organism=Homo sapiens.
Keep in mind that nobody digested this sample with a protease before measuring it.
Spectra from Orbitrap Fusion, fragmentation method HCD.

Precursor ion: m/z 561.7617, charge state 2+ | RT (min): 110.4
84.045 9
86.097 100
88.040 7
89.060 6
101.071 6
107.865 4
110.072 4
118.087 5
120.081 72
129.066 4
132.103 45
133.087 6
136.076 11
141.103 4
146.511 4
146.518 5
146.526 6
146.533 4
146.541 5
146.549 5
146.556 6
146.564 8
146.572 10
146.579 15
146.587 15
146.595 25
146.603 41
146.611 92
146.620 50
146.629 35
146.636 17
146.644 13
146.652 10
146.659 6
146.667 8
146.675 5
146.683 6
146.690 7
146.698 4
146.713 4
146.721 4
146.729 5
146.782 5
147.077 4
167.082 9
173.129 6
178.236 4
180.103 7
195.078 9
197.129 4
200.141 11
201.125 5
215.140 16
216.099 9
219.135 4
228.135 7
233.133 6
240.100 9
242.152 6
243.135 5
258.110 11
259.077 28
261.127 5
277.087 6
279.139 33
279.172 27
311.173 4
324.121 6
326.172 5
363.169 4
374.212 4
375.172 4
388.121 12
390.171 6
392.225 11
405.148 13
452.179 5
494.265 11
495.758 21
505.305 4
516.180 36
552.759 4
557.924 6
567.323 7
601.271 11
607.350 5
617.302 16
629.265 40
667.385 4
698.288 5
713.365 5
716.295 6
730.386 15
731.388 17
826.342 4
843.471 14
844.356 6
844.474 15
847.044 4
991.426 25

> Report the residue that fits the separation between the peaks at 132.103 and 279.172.
The difference is 147.069, which corresponds to phenylalanine (F), residue mass 147.068.

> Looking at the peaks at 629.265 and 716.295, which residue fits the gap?
The gap equals 87.030 and corresponds to serine (S), which has a residue mass of 87.032.

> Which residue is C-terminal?
The residue is leucine or isoleucine (L/I).

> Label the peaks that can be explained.
132.103: y1, 279.172: y2, 494.265: y4, 607.350: y5, 259.077: b2, 388.121: b3, 516.180: b4, 629.265: b5, 716.295: b6, 844.356: b7, 991.426: b8, 195.078: b2-CH4SO, 324.121: b3-CH4SO, 452.179: b4-CH4SO, 698.288: b6-H2O, 826.342: b7-H2O, 84.045: a1, 601.271: a5, 552.759: p-H2O^2, 363.169: SQF internal, 405.148: M(ox)EQ internal, 86.097: imm L/I, 101.071: imm Q, 120.081: imm F

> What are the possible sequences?
(pyro)-QM(ox)EQISQFL, probability 0.99

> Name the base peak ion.
m/z 86.097 corresponds to imm L/I, i.e. the immonium ion of leucine or isoleucine.

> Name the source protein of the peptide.
Transgelin-2 (TAGLN2, P37802), residues 89 to 97 (other genes whose proteins hold it: 1).

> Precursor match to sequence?
Error +2.3 ppm vs. calculated m/z 561.7604.

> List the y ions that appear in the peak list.
y1, y2, y4 and y5.